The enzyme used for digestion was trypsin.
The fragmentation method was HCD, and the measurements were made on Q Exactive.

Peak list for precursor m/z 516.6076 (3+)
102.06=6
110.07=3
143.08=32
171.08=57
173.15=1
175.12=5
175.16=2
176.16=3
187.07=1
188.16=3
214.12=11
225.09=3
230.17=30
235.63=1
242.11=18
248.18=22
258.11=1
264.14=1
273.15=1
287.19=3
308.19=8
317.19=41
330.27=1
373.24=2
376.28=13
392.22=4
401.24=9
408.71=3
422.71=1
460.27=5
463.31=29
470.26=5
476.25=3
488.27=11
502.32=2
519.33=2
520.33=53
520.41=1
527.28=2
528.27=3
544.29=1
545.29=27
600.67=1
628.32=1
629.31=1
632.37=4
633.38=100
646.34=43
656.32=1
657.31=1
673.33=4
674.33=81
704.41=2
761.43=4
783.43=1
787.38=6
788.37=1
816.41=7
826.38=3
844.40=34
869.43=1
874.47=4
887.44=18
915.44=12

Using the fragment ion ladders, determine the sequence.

The precursor's neutral mass is 1546.801 Da, given m/z 516.6076 and charge 3+.

From a start of water plus a proton (19.018), the y ions read from the C-terminal end:
y1 376.28: +357.26 = K(+229.16)
y2 463.31: +87.03 = S
y3 520.33: +57.02 = G
y4 633.38: +113.05 = P(+15.99)
y5 704.41: +71.03 = A
y6 761.43: +57.02 = G
From: last y ion; to: whole peptide (MH+); difference: 786.38 = unidentified residues

b ladder as read from the N-terminus, with a proton (1.007) as the base:
b1 287.19: +286.18 = G with the terminal +229.16
b2 401.24: +114.05 = N
b3 488.27: +87.03 = S
b4 545.29: +57.02 = G
b5 674.33: +129.04 = E
b6 787.38: +113.05 = P(+15.99)
b7 844.40: +57.02 = G
b8 915.44: +71.04 = A

The sequence assigned to this spectrum is (+229.16)-GNSGEP(+15.99)GAP(+15.99)GSK(+229.16), and its computed mass is 1546.799 Da.

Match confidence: 0.90
Fragment ions:
mz,ion
102.06,imm E
143.08,int(P(+15.99)G-CO)
171.08,int(P(+15.99)G)
187.07,int(GE)
230.17,intact tag
242.11,int(P(+15.99)GA)
258.11,int(P(+15.99)GS)
287.19,b1
308.19,y4-H2O²⁺
317.19,y4²⁺
373.24,a2
376.28,y1
401.24,b2
460.27,a3
463.31,y2
470.26,b3-H2O
488.27,b3
502.32,y3-H2O
520.33,y3
527.28,b4-H2O
528.27,b4-NH3
545.29,b4
633.38,y4
646.34,a5
656.32,b5-H2O
657.31,b5-NH3
674.33,b5
704.41,y5
761.43,y6
787.38,b6
816.41,a7
826.38,b7-H2O
844.40,b7
887.44,a8
915.44,b8